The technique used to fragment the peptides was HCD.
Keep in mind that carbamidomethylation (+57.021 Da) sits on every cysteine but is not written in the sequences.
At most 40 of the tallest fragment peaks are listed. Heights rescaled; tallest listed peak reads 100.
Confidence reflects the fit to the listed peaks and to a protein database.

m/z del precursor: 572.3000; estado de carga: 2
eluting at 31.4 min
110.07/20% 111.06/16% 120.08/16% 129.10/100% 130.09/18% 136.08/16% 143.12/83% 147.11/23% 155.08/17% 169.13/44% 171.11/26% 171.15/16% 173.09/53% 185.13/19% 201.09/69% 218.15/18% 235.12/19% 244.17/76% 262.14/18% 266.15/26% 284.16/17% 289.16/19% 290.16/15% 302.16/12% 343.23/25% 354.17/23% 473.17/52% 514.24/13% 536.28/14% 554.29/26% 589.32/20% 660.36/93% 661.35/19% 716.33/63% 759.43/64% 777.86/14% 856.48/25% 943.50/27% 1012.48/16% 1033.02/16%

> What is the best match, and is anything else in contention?
1) AESPVALEEAK: secure, 99%

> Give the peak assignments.
129.10 (y1-H2O); 130.09 (y1-NH3); 147.11 (y1); 173.09 (a2); 201.09 (b2); 218.15 (y2); 266.15 (internal SPV-H2O); 284.16 (internal SPV); 589.32 (y5); 660.36 (y6); 759.43 (y7); 856.48 (y8); 943.50 (y9)

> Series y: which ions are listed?
y1, y2, y5, y6, y7, y8 and y9.

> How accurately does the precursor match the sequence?
The calculated m/z equals 572.2982; accordingly, the error equals +3.1 ppm.

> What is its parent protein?
Protein HEXIM2 (HEXIM2, Q96MH2), residues 12 to 22.